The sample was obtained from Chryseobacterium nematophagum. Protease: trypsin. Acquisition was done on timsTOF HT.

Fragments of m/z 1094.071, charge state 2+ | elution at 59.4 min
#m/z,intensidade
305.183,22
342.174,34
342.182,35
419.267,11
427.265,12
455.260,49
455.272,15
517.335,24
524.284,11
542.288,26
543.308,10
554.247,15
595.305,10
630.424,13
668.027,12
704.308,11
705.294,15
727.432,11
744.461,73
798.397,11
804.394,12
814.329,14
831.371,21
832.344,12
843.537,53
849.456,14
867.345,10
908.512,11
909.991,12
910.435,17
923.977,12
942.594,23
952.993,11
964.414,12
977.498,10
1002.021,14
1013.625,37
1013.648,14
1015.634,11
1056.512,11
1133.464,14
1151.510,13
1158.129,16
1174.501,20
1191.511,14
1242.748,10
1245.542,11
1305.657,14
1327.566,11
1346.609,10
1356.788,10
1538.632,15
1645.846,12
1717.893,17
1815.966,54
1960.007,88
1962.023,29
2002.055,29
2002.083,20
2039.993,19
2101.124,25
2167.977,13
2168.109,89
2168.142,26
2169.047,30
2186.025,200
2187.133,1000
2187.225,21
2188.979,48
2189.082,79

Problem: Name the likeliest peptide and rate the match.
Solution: VQNISEC(cam)DDIAVVNLVLGTK [secure]

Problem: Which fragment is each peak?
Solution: 305.183 y3 | 342.174 b3 | 427.265 a4 | 455.260 b4 | 517.335 y5 | 524.284 b5-H2O | 542.288 b5 | 630.424 y6 | 727.432 y7-NH3 | 744.461 y7 | 814.329 b7-NH3 | 831.371 b7 | 843.537 y8 | 942.594 y9 | 1013.625 y10 | 1174.501 b10 | 1245.542 b11 | 1327.566 b12-NH3 | 1356.788 y13 | 1645.846 y15 | 1960.007 y18 | 2187.133 precursor

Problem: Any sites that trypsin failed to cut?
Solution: Zero missed sites.